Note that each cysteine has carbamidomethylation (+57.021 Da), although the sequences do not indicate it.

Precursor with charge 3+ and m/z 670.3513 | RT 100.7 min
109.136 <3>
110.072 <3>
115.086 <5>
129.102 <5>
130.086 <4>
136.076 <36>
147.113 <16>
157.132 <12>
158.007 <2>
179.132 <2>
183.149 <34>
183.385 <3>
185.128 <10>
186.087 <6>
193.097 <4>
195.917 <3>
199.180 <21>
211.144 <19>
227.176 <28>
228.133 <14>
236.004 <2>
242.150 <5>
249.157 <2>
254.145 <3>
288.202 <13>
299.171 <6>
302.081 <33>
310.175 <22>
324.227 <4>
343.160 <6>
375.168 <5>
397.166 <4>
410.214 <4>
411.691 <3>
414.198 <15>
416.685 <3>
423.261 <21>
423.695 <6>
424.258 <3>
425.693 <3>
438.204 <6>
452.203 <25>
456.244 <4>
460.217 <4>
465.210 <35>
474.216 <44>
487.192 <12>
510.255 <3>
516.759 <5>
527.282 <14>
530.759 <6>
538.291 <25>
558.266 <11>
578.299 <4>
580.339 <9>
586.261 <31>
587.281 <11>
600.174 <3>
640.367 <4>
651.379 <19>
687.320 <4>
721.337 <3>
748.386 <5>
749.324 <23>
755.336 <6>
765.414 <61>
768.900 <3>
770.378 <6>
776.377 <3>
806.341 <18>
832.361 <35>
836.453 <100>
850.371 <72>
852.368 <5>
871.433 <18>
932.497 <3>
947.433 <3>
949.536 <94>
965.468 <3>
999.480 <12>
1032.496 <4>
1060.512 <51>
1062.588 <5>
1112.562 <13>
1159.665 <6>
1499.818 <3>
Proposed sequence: GYEHVYTPILANLDLYK
Conf.: 99%
Chemical formula: C95H141N21O27
Calculated monoisotopic mass: 2008.0306 Da
Matched intensity: 78%
Bonds covered: 13 of 16
Protein's organism: Liquorilactobacillus hordei
Observed mass: 2008.032 Da
Residues whose order the peaks leave open: G1-H4
Fragment matches: 110.072: imm. H, 129.102: y1-H2O, 130.086: y1-NH3, 136.076: imm. Y, 147.113: y1, 157.132: internal-LA-CO, 183.149: internal-PI-CO, 185.128: internal-LA, 186.087: internal-AN, 193.097: a2, 199.180: internal-IL-CO, 211.144: internal-PI, 227.176: internal-IL, 228.133: internal-NL, 299.171: internal-LAN, 310.175: y2, 324.227: internal-PIL, 343.160: internal-NLD, 375.168: b6^2, 410.214: y7-NH3^2, 414.198: internal-ANLD, 416.685: b7-H2O^2, 423.261: y3, 425.693: b7^2, 456.244: internal-NLDL, 465.210: b8-H2O^2, 474.216: b8^2, 487.192: b4, 530.759: b9^2, 538.291: y4, 558.266: a5, 578.299: b10-H2O^2, 580.339: y10^2, 586.261: b5, 651.379: y5, 748.386: y6-NH3, 749.324: b6, 765.414: y6, 832.361: b7-H2O, 836.453: y7, 850.371: b7, 932.497: y8-NH3, 947.433: b8, 949.536: y8, 1060.512: b9, 1159.665: y10

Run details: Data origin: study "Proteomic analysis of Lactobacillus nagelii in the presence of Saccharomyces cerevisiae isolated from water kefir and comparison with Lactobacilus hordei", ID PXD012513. Sample conditions: organism: Liquorilactobacillus hordei; strain: TMW 1.1822; material: whole culture cells; treatment: none (single culture); time: 10 hour; medium: water kefir medium. Protein cleavage by trypsin. MS instrument: Q Exactive HF | fragmentation: HCD.